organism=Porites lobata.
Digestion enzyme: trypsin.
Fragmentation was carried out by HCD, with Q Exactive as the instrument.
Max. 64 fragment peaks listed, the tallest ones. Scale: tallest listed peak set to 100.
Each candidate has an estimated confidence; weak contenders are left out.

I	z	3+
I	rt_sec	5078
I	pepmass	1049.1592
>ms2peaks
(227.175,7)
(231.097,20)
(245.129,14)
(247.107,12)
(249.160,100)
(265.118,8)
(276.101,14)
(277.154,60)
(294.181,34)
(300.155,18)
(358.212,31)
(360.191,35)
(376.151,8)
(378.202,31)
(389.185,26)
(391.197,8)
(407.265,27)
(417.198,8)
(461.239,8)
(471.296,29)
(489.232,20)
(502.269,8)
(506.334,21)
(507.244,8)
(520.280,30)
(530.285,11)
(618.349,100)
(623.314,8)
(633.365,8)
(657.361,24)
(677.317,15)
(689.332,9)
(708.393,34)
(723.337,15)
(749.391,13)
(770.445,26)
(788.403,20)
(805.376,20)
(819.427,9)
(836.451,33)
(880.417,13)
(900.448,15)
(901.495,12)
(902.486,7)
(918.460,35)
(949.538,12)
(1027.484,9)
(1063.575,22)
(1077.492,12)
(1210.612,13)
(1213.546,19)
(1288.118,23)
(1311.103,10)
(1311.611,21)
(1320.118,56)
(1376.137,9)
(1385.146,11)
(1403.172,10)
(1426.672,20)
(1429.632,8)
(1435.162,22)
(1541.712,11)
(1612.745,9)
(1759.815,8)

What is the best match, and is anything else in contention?
LYTEPSSTLHQEFADSEM[Oxidation]NLQSDVLFK
Probability: 99%

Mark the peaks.
231.097 is int. TE | 247.107 is int. YT-H2O | 249.160 is a2 | 265.118 is int. YT | 277.154 is b2 | 294.181 is y2 | 360.191 is b3-H2O | 378.202 is b3 | 407.265 is y3 | 489.232 is b4-H2O | 506.334 is y4 | 507.244 is b4 | 623.314 is int. PSSTLH | 708.393 is y6 | 819.427 is y7-NH3 | 836.451 is y7 | 880.417 is y15^2 | 949.538 is y8 | 1063.575 is y9 | 1077.492 is y18^2 | 1210.612 is y10 | 1288.118 is y23-CH4SO^2 | 1311.103 is y23-H2O^2 | 1311.611 is y23-NH3^2 | 1320.118 is y23^2 | 1376.137 is y24-NH3^2 | 1435.162 is y25^2 | 1541.712 is y13 | 1612.745 is y14 | 1759.815 is y15